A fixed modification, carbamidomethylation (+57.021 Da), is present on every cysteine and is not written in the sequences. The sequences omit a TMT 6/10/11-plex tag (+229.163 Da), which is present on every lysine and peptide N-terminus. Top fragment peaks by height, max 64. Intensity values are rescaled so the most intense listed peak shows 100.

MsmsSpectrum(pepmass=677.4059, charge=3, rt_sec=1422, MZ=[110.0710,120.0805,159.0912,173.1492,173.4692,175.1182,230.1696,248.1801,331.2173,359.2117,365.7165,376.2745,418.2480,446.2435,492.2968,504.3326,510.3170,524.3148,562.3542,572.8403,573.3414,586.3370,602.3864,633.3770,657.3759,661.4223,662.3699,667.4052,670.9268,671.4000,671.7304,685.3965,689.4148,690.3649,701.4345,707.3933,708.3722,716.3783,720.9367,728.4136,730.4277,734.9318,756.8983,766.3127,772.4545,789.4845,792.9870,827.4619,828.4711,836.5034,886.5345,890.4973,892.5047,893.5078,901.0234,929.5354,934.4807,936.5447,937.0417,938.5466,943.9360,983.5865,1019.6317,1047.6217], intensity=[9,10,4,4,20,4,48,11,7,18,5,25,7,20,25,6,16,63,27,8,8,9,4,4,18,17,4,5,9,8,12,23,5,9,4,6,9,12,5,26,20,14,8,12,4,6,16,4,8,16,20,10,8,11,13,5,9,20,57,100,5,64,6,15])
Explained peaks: {"y1 +K": 376.27, "y2 +W": 562.35, "y3 +V": 661.42, "y3^2": 331.22, "y4 +Q": 789.48, "y5 +P": 886.53, "y6 +P": 983.59, "y6^2": 492.30, "y7^2 +K": 670.93, "y9^2 +PF": 792.99, "y10^2 +S": 836.50, "b1 +E": 359.21, "b2 +S": 446.24, "b4 +PF": 690.36, "b5 +K": 1047.62, "b5^2": 524.31, "b6^2 +P": 572.84, "b8^2 +PQ": 685.40, "b9^2 +V": 734.93, "y4-NH3": 772.45, "a2": 418.25, "a4": 662.37, "a5": 1019.63, "precursor-H2O^3": 671.40, "precursor-NH3^3": 671.73, "PFK internal": 602.39, "SPFK internal": 689.41, "imm(F)": 120.08, "imm(W)": 159.09, "whole tag": 230.17, "b6^2 13C": 573.34}
Best match: ESPFKPPQVWK
Estimated probability: 0.99
Runners-up: -
Modifications: only the fixed ones | Elemental formula: C89[13C]12H155N18[15N]3O22 | Error: -0.5 ppm | Protein's organism: Chaetomium thermophilum

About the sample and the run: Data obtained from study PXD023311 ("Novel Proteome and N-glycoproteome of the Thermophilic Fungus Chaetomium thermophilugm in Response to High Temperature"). Material from Thermochaetoides thermophila was analysed. The sample: strain: CGMCC 3.17990; material: mycelium; medium: CCM medium; time: 3 days growth; temperature: 30, 50 and 55 °C mixed in one TMT set; fraction: 2. The proteins were cleaved with trypsin. Instrument: Q Exactive Plus; fragmentation: HCD.